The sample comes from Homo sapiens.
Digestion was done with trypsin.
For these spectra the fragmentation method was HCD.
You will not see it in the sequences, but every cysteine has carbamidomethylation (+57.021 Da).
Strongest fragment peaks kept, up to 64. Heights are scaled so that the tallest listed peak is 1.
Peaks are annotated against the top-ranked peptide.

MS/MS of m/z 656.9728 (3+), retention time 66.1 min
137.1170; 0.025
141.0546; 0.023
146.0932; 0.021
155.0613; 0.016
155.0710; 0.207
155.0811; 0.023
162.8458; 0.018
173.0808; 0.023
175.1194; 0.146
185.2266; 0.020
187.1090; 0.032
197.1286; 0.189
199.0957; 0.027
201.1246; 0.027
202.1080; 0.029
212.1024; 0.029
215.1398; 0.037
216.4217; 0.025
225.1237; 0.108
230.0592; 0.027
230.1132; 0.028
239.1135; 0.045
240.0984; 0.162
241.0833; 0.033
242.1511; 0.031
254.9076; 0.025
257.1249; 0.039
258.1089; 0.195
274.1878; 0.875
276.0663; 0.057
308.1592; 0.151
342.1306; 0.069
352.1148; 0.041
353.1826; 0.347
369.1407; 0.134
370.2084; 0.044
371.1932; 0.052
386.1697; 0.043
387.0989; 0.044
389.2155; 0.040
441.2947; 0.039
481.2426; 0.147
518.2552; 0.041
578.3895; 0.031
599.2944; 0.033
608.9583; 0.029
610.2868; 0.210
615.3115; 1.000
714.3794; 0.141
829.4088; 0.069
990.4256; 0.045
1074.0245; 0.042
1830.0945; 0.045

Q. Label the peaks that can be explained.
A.
175.1194: y1
274.1878: y2
389.2155: y3
518.2552: y4
615.3115: y5
308.1592: y5(2+)
714.3794: y6
829.4088: y7
225.1237: b2
353.1826: b3
481.2426: b4
610.2868: b5
197.1286: a2
230.1132: QE-CO internal
240.0984: QE-H2O internal
242.1511: IQ internal
257.1249: QQ internal
258.1089: QE internal
276.0663: CD internal
342.1306: PED internal
370.2084: IQQ internal
371.1932: QEL internal
386.1697: QQE internal

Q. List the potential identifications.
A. [Gln->pyro-Glu]-QIQQELEQCDVPEDVR
Conf.: very high, 99%